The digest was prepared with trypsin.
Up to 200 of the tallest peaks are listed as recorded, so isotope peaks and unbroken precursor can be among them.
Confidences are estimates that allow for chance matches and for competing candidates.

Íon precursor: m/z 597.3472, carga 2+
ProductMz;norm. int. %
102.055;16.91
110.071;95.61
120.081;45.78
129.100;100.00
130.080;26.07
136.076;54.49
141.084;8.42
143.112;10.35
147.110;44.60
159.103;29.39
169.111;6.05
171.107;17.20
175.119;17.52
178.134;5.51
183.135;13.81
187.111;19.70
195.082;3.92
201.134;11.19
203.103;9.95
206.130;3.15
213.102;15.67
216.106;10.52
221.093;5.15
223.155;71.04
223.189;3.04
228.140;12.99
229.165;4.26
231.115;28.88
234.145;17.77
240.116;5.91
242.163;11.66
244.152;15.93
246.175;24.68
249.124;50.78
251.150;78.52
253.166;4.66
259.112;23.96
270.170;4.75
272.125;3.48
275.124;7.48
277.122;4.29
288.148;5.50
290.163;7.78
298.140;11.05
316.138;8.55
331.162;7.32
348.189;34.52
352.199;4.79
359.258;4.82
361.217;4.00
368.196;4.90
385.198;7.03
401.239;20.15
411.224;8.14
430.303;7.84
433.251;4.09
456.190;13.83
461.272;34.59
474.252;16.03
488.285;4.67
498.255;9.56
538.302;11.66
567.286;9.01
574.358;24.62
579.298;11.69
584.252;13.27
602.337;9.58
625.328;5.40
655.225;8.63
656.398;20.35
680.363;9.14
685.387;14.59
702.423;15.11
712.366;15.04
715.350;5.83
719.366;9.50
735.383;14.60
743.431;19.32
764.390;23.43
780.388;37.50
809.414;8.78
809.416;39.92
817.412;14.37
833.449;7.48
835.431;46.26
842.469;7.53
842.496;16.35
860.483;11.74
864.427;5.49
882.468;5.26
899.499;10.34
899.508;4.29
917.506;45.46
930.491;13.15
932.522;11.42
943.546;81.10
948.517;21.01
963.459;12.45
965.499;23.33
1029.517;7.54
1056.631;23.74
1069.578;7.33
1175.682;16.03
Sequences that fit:
1. HLTVSPEAIVK [high, 99%]
Modified residues: none
Molecular formula: C54H92N14O16
Intensity explained: 31%
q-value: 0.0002
Precursor neutral mass: 1192.680 Da
Peptide ends: one end was not made by the enzyme
Residues the ladder does not order: P6-E7, V10-K11
Peak identities: 102.055 = Imm-E, 110.071 = Imm-H, 223.155 = a2, 251.150 = b2, 298.140 = PEA internal, 352.199 = b3, 401.239 = LTVS internal, 411.224 = PEAI internal, 430.303 = y4, 433.251 = b4-H2O, 538.302 = b5, 656.398 = y6, 743.431 = y7, 764.390 = b7, 835.431 = b8, 842.496 = y8, 943.546 = y9, 948.517 = b9, 1056.631 = y10